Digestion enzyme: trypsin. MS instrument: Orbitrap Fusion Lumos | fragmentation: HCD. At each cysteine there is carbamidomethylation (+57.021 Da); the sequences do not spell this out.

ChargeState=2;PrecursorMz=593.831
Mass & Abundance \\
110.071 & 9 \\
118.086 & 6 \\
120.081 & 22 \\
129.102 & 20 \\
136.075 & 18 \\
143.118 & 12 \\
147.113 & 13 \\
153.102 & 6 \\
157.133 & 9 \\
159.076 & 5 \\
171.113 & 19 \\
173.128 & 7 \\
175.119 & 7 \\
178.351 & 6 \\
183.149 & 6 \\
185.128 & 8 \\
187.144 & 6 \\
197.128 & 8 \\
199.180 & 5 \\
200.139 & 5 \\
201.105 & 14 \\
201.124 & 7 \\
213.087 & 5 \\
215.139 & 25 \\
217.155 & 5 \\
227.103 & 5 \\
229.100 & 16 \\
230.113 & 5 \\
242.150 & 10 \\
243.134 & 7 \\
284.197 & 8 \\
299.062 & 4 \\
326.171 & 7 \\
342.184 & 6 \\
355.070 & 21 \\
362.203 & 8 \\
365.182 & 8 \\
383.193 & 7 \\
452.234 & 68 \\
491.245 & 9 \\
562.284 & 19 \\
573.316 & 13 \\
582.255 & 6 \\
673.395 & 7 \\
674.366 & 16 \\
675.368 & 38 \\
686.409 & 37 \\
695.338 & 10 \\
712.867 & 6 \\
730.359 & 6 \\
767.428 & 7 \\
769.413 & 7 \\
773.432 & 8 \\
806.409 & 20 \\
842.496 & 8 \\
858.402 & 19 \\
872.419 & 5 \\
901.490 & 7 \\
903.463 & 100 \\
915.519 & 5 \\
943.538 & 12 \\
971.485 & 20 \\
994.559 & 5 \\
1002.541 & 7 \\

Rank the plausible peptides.
GLIPMLAEGSAK
Estimated confidence: 0.99

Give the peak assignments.
* 147.113 = y1+
* 362.203 = y4+
* 491.245 = y5+
* 562.284 = y6+
* 675.368 = y7+
* 806.409 = y8+
* 903.463 = y9+
* 452.234 = y9++
* 171.113 = b2+
* 284.197 = b3+
* 129.102 = y1-H2O+
* 200.139 = y2-H2O+
* 201.124 = y2-NH3+
* 153.102 = b2-H2O+
* 143.118 = a2+
* 342.184 = int. IPM